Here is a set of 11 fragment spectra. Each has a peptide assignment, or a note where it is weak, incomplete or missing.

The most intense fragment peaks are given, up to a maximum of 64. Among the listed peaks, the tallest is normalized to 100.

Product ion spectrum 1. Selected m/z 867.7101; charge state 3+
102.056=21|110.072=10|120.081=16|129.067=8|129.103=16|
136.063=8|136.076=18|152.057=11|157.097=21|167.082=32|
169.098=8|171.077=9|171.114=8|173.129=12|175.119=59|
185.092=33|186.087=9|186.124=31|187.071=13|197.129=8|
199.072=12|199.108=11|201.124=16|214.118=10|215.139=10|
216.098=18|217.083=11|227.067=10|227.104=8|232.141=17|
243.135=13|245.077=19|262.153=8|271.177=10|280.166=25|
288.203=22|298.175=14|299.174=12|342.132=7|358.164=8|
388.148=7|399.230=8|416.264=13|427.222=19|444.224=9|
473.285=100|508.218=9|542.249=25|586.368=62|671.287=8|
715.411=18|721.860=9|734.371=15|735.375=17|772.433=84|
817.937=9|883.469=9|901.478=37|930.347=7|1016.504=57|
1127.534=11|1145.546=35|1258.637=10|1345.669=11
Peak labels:
y1 +R: 175.119
y2 +L: 288.203
y3 +Q: 416.264
y4 +G: 473.285
y5 +I: 586.368
y6 +E: 715.411
y7 +G: 772.433
y8 +E: 901.478
y9 +D: 1016.504
y10 +E: 1145.546
y11 +L: 1258.637
y12 +S: 1345.669
y13²⁺ +P: 721.860
b2 +TN: 216.098
b4 +GD: 388.148
y2-NH3: 271.177
y3-NH3: 399.230
y8-H2O: 883.469
y10-H2O: 1127.534
b2-NH3: 199.072
int. PS-CO: 157.097
int. PS-H2O: 167.082
int. IG: 171.114
int. SL-CO: 173.129
int. PS: 185.092
int. GQ: 186.087
int. EG: 187.071
int. SL: 201.124
int. LE-CO: 215.139
int. ES: 217.083
int. ED-H2O: 227.067
int. LE: 243.135
int. ED: 245.077
int. LPS-H2O: 280.166
int. LPS: 298.175
int. IGQ: 299.174
int. LED: 358.164
int. PSLE: 427.222
int. PSLED: 542.249
int. PSLEDE: 671.287
E immonium: 102.056
Ranking:
1. TNGDSTESSS(+79.97)LPSLEDEGEIGQLR - 30%
2. TNGDS(+79.97)TESSSLPSLEDEGEIGQLR - 20%
3. TNGDSTES(+79.97)SSLPSLEDEGEIGQLR - 15%
4. TNGDSTESS(+79.97)SLPSLEDEGEIGQLR - 15%
The doubt is over which residue is modified.
Taxon: Neurospora crassa

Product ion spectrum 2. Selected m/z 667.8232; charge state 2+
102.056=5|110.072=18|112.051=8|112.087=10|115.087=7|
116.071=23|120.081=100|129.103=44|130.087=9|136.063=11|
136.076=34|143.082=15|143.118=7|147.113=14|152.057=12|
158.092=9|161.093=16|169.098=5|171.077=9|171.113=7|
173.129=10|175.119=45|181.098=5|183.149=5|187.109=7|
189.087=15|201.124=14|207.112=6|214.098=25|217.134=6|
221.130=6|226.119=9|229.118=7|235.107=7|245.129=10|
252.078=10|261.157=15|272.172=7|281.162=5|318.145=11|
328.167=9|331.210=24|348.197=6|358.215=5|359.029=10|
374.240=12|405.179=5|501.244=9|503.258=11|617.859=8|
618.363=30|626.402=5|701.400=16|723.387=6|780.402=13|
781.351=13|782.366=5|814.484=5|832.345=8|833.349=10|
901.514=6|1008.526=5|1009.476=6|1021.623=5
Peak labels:
y1 +K: 147.113
y2 +N: 261.157
y3 +L: 374.240
y5 +PF: 618.363
b2 +ST: 189.087
y1-H2O: 129.103
y1-NH3: 130.087
y6-H3PO4: 701.400
y7-H3PO4: 814.484
y8-H3PO4: 901.514
b2-H2O: 171.077
b3-H2O: 318.145
b4-H2O: 405.179
a2: 161.093
int. PFL: 358.215
F immonium: 120.081
Ranking:
1. STFSIT(+79.97)PFLNK - 95%
Taxon: Neurospora crassa

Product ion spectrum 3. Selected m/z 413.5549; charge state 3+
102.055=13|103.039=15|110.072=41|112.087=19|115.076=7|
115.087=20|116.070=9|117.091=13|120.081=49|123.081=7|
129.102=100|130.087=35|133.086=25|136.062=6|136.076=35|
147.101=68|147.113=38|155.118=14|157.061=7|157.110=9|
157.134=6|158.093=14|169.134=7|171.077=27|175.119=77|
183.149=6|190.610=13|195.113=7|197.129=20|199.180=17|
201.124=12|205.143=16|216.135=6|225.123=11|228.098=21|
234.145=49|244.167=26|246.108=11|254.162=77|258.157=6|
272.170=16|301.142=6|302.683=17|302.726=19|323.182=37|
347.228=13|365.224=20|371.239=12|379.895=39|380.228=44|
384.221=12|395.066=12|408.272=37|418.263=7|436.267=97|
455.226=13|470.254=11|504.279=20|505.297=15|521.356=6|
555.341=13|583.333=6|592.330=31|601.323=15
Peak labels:
y1 +K: 147.113
y2 +S: 234.145
y3 +I: 347.228
y4 +A: 418.263
y5 +S: 505.297
y6 +S: 592.330
b2 +RP: 254.162
y1-H2O: 129.102
y1-NH3: 130.087
y2-H2O: 216.135
y4-NH3²⁺: 201.124
b3-H3PO4: 323.182
b4-H3PO4: 436.267
int. SSA-H2O: 228.098
int. SSA: 246.108
R-NH3 immonium: 112.087
Ranking:
1. RPS(+79.97)LLSSAISK - 99%
Taxon: Neurospora crassa

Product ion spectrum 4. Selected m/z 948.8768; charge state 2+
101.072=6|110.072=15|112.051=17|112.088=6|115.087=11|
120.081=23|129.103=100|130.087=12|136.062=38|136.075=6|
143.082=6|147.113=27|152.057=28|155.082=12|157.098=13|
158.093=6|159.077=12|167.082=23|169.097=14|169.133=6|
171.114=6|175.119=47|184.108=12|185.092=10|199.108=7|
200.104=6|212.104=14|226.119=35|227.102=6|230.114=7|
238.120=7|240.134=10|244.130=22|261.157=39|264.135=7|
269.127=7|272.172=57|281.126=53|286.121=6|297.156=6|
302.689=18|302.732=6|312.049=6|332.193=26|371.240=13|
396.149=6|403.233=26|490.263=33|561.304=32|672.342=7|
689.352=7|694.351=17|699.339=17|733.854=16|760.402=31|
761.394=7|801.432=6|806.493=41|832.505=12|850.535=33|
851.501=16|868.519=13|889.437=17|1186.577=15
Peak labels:
y1 +K: 147.113
y2 +N: 261.157
y3 +A: 332.193
y4 +A: 403.233
y5 +S: 490.263
y6 +A: 561.304
y7 +Q: 689.352
y8 +A: 760.402
y9 +E: 889.437
y1-H2O: 129.103
y1-NH3: 130.087
y2-NH3: 244.130
y7-NH3: 672.342
y12-H3PO4: 1186.577
y14-H3PO4²⁺: 699.339
int. ASA-H2O: 212.104
int. ASA: 230.114
Q immonium: 101.072
F immonium: 120.081
Ranking:
1. FSS(+79.97)PNS(+79.97)DLEAQASAANK - 75%
2. FS(+79.97)SPNS(+79.97)DLEAQASAANK - 20%
The doubt is over which residue is modified.
Taxon: Neurospora crassa

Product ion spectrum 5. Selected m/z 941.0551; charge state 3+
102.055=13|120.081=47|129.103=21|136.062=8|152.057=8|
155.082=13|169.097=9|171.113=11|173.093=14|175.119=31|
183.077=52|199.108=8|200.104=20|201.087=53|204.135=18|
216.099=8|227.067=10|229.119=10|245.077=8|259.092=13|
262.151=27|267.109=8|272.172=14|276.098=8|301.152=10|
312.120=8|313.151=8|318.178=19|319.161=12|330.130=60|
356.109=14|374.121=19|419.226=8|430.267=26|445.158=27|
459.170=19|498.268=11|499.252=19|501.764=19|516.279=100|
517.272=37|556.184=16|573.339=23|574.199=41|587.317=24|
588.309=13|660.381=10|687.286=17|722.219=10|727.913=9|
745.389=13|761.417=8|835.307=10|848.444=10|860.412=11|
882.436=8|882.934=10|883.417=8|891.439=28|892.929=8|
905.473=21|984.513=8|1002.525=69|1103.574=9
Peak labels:
y1 +R: 175.119
y2 +S: 262.151
y5 +PTL: 573.339
y7 +TS: 761.417
y8 +S: 848.444
y9 +G: 905.473
y10 +P: 1002.525
y10²⁺: 501.764
y11 +T: 1103.574
b2 +AQ: 200.104
y10-H2O: 984.513
b2-NH3: 183.077
F immonium: 120.081
Ranking:
1. AQNT(+79.97)GTSTGSFGSGS(+79.97)FATPGSTSPTLSR - 10%
2. AQNTGTS(+79.97)TGSFGSGS(+79.97)FATPGSTSPTLSR - 10%
3. AQNTGT(+79.97)STGSFGSGS(+79.97)FATPGSTSPTLSR - 5%
4. AQNT(+79.97)GTS(+79.97)TGSFGSGSFATPGSTSPTLSR - 5%
The doubt is over which residue is modified.

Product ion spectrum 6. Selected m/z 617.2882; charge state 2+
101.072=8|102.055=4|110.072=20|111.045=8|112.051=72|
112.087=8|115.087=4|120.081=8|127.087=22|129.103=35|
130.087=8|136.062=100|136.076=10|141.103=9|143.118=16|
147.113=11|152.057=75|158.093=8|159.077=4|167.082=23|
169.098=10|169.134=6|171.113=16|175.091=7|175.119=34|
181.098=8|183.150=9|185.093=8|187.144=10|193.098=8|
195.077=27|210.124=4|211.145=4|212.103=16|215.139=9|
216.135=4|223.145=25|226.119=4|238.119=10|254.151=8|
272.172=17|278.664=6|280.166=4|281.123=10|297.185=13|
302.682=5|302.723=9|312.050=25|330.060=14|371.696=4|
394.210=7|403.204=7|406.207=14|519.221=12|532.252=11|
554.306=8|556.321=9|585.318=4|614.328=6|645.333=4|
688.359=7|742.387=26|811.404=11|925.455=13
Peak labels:
y1 +R: 175.119
y3 +NN: 403.204
y4 +E: 532.252
y5 +L: 645.333
y6 +P: 742.387
y6²⁺: 371.696
b2 +LP: 211.145
y1-NH3: 158.093
y7-H3PO4: 811.404
y7-H3PO4²⁺: 406.207
y8-H3PO4: 925.455
b4-H3PO4: 394.210
a2: 183.150
E immonium: 102.055
R-NH3 immonium: 112.087
Ranking:
1. LPNS(+79.97)PLENNR - 90%
Taxon: Neurospora crassa

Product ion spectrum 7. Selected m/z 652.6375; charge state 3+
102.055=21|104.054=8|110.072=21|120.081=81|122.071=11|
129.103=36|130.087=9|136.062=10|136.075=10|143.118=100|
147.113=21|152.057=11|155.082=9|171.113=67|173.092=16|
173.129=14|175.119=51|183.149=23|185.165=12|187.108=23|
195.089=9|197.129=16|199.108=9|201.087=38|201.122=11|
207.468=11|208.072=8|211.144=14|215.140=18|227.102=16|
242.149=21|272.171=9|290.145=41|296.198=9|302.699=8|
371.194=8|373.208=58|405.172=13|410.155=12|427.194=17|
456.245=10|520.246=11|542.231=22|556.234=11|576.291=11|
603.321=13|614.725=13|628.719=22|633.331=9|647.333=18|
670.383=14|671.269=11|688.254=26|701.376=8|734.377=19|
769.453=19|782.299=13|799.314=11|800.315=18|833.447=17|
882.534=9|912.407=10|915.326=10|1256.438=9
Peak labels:
y1 +K: 147.113
y3 +PE: 373.208
y3²⁺: 187.108
y4 +M(+15.99): 520.246
y5 +L: 633.331
y6 +T: 734.377
y7 +V: 833.447
y1-H2O: 129.103
y1-NH3: 130.087
y4-CH4SO: 456.245
y6-CH4SO: 670.383
y8-CH4SO: 882.534
b5-H3PO4: 427.194
b6-H3PO4: 556.234
b9-H3PO4: 912.407
E immonium: 102.055
M immonium: 104.054
Ranking:
1. S(+79.97)GSNVEENILVTLM(+15.99)PEK - 55%
2. SGS(+79.97)NVEENILVTLM(+15.99)PEK - 40%
The doubt is over which residue is modified.

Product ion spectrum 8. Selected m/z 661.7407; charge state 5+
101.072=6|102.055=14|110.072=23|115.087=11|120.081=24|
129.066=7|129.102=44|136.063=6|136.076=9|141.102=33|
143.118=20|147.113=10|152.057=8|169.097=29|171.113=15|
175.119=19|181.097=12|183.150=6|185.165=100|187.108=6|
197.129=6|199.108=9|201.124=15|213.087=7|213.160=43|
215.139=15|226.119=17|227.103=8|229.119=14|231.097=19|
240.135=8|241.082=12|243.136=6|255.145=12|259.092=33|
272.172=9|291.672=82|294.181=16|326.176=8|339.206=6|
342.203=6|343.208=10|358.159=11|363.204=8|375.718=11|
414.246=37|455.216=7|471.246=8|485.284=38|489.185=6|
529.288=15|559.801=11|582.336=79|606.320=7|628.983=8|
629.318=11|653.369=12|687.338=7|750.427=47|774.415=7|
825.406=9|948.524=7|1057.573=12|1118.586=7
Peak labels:
y1 +R: 175.119
y2 +P: 272.172
y3 +A: 343.208
y4 +A: 414.246
y5 +A: 485.284
y6 +P: 582.336
y6²⁺: 291.672
y7 +A: 653.369
y8 +P: 750.427
y8²⁺: 375.718
y10 +PT: 948.524
b2 +IV: 213.160
b3 +E: 342.203
b4 +E: 471.246
y2-NH3: 255.145
a2: 185.165
int. AP-CO: 141.102
int. AP: 169.097
int. PT-CO: 171.113
int. PT-H2O: 181.097
int. IT-H2O: 197.129
int. PT: 199.108
int. VE-CO: 201.124
int. TE-H2O: 213.087
int. IT: 215.139
int. PE: 227.103
int. VE: 229.119
int. TE: 231.097
int. APA: 240.135
int. EE-H2O: 241.082
int. EI: 243.136
int. EE: 259.092
int. VEE: 358.159
int. TEEE: 489.185
E immonium: 102.055
Ranking:
1. IVEEITEEEVKKPEEPKAPT(+79.97)PTPAPAAAPR - 70%
2. IVEEIT(+79.97)EEEVKKPEEPKAPTPTPAPAAAPR - 20%
The doubt is over which residue is modified.
Taxon: Neurospora crassa

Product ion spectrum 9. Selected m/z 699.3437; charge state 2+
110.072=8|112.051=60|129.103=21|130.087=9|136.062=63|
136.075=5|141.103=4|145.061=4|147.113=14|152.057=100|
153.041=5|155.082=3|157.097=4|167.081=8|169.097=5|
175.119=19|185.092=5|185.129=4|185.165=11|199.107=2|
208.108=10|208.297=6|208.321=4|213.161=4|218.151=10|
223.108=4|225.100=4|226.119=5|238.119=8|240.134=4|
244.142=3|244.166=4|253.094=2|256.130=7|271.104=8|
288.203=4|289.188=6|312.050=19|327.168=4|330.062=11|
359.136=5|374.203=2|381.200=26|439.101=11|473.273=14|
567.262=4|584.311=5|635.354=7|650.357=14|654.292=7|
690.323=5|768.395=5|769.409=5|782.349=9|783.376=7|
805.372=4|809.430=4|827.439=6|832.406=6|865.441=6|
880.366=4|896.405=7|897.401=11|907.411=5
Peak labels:
y1 +K: 147.113
y2 +A: 218.151
y3 +A: 289.188
y5 +PS: 473.273
y6 +T(+79.97): 654.292
b2 +RS: 244.142
y1-H2O: 129.103
y1-NH3: 130.087
b8-H3PO4: 827.439
b8-H2O: 907.411
prec-H3PO4²⁺: 650.357
Ranking:
1. RSSSVNLT(+79.97)PSAAK - 40%
2. RSSS(+79.97)VNLTPSAAK - 20%
3. RSS(+79.97)SVNLTPSAAK - 20%
The doubt is over which residue is modified.
Taxon: Neurospora crassa

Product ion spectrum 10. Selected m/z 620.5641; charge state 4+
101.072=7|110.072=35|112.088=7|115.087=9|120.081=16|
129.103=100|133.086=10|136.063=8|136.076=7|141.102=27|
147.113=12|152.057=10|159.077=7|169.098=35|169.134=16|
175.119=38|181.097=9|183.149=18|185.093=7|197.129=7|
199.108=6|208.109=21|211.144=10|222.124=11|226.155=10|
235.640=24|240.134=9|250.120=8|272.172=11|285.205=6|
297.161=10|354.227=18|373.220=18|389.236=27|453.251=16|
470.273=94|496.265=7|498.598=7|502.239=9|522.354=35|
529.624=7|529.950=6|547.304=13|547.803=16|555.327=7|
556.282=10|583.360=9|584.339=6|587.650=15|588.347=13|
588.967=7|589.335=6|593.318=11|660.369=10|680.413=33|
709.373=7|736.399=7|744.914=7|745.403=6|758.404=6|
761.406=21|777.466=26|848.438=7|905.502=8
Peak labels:
y1 +R: 175.119
y3 +PT: 373.220
y4 +P: 470.273
y4²⁺: 235.640
y5 +L: 583.360
y6 +P: 680.413
y7 +P: 777.466
y7²⁺: 389.236
y4-NH3: 453.251
b2-H2O: 208.109
b3-NH3²⁺: 169.098
a1: 101.072
H immonium: 110.072
R-NH3 immonium: 112.088
Ranking:
1. QPKPQGHLRS(+79.97)PKST(+79.97)PPLPPTR - 50%
2. QPKPQGHLRS(+79.97)PKS(+79.97)TPPLPPTR - 25%
3. QPKPQGHLRSPKS(+79.97)T(+79.97)PPLPPTR - 15%
The doubt is over which residue is modified.
Taxon: Neurospora crassa

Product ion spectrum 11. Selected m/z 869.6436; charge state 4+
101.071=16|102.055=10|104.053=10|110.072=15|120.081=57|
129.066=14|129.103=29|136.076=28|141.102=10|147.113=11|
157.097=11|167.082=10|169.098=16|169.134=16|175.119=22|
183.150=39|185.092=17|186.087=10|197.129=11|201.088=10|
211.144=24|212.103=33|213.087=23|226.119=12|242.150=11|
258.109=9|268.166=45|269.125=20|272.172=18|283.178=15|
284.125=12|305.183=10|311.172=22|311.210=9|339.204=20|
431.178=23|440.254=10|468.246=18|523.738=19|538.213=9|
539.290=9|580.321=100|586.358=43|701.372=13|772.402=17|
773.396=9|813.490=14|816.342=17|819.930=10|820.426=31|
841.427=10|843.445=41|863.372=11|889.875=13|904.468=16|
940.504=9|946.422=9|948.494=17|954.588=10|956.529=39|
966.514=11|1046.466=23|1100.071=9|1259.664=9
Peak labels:
y1 +R: 175.119
y2 +P: 272.172
y5 +PPN: 580.321
y9: 1046.466
y9²⁺: 523.738
b8: 863.372
b15²⁺: 816.342
b16²⁺ +F: 889.875
b17²⁺ +I: 946.422
y9-H3PO4: 948.494
int. LGA: 242.150
int. ADA: 258.109
int. PLG: 268.166
int. PVN: 311.172
int. PLGA: 339.204
int. PLGAE: 468.246
E immonium: 102.055
M immonium: 104.053
F immonium: 120.081
Y immonium: 136.076
Ranking:
1. YGNADADRPPVNMDDFIPLGAEAPSTT(+79.97)PPNPR - 55%
2. YGNADADRPPVNMDDFIPLGAEAPST(+79.97)TPPNPR - 20%
3. YGNADADRPPVNMDDFIPLGAEAPS(+79.97)TTPPNPR - 15%
The doubt is over which residue is modified.
Taxon: Neurospora crassa

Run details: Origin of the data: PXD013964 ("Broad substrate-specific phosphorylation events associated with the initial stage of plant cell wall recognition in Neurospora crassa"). The sample was sourced from Neurospora crassa. The protease here was trypsin. Source instrument: Q Exactive.